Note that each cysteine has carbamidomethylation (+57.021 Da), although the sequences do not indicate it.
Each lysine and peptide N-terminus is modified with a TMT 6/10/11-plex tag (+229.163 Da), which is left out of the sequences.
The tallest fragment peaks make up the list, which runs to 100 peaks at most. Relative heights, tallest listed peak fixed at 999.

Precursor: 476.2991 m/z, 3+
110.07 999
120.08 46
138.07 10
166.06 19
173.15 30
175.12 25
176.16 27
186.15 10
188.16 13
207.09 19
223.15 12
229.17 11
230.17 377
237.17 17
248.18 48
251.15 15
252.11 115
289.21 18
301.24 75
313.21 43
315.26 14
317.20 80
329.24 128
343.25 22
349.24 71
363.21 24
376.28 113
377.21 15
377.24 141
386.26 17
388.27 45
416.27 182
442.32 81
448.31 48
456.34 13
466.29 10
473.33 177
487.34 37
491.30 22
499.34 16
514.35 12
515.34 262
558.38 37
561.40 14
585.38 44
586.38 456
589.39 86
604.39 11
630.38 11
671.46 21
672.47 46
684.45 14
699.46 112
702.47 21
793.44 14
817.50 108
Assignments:
- 110.07: imm. H
- 120.08: imm. F
- 230.17: cleaved tag
- 237.17: y(2)^2
- 301.24: a(1)
- 329.24: b(1)
- 363.21: y(4)^2
- 376.28: y(1)
- 442.32: b(2)
- 473.33: y(2)
- 561.40: a(3)
- 589.39: b(3)
- 702.47: b(4)
- 817.50: b(5)
Best candidate: VLFLDHPK [0.99]
Modifications: only the fixed ones; Precursor error: +0.4 ppm; Matched intensity: 51%; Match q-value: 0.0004; Protein: RNA exonuclease 4 (REXO4, Q9GZR2); Residues: 334-341; Residues the ladder does not order: none

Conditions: The sample derives from Homo sapiens. Conditions of this sample: material: secretome (cell culture supernatant). The proteins were cleaved with trypsin. MS used: Q Exactive.